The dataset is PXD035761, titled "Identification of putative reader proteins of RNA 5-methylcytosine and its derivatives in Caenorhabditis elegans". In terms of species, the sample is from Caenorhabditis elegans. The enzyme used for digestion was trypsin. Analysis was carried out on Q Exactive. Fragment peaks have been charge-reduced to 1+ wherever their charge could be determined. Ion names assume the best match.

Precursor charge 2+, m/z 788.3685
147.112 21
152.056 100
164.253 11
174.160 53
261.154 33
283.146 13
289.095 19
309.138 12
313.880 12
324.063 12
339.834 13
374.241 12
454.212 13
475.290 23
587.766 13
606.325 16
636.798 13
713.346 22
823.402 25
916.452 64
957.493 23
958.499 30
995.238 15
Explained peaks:
- 916.452: y(7)
- 261.154: y(2)
- 475.290: y(4)
- 147.112: y(1)
- 606.325: y(5)
- 374.241: y(3)
Call: GGGSC(cam)QIYFMTLNK - fairly high
Modifications: carbamidomethylation on C5; Elemental formula: C68H106N18O21S2; Bonds covered: 6 of 13; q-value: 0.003; Species: Caenorhabditis elegans; Measured neutral mass: 1574.722 Da